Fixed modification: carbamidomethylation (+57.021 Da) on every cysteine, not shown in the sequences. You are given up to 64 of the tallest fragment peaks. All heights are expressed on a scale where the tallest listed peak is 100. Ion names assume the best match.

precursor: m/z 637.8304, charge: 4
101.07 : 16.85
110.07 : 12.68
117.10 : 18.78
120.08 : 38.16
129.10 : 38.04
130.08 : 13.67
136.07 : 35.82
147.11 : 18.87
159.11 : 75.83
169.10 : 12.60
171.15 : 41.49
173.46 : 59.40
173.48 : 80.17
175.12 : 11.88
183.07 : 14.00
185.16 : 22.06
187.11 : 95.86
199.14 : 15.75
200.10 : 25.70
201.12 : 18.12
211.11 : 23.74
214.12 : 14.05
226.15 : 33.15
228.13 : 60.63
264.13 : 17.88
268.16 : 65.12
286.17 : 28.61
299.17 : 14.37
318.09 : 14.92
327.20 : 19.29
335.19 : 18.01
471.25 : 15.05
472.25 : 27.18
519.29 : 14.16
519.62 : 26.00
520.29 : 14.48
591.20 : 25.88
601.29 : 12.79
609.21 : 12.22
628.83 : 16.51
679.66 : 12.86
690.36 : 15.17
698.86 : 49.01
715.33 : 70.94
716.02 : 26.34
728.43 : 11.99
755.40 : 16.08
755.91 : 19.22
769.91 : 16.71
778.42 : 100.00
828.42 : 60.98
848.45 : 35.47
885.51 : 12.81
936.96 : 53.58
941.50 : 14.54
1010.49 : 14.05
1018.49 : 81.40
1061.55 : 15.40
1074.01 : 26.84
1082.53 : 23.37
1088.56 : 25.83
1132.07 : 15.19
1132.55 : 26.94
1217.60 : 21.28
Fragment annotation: 147.11 y1 +K | 335.19 y3 +ST | 472.25 y4 +H | 601.29 y5 +E | 715.33 y6 +N | 828.42 y7 +L | 941.50 y8 +L | 471.25 y8^2 | 1088.56 y9 +F | 1217.60 y10 +E | 778.42 y13^2 +PKL | 519.29 y13^3 | 936.96 y16^2 +SDD | 1018.49 y17^2 +Y | 1082.53 y18^2 +Q | 1132.07 y19^2 +V | 187.11 b2 +VS | 286.17 b3 +V | 129.10 y1-H2O | 130.08 y1-NH3 | 769.91 y13-NH3^2 | 1074.01 y18-NH3^2 | 169.10 b2-H2O | 268.16 b3-H2O | 159.11 a2 | 171.15 int. VV-CO | 199.14 int. VV | 226.15 int. PK | 228.13 int. VQ | 318.09 int. SDD | 327.20 int. VVQ | 728.43 int. PKLEFL | 101.07 immonium Q | 110.07 immonium H | 120.08 immonium F | 136.07 immonium Y | 519.62 y13^3+i
Peptide matches:
* VSVVQYSDDPKLEFLLNEHSTK, probability 0.99
Modified residues: none
Elemental formula: C114H178N28O38
Monoisotopic mass: 2547.2857 Da
Matched intensity: 67%
Bonds covered: 15 of 21
Order not shown by the fragments: V1-S2, S7-D9, P10-L12, S20-T21

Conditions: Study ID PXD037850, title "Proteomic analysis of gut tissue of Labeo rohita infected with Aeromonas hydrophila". Taxonomy: Labeo rohita. Experimental condition: material: intestine tissue; treatment: vehicle (PBS injection); time: 48 hours post infection. Proteolytic enzyme: trypsin. Instrument = Orbitrap Fusion; fragmentation = HCD.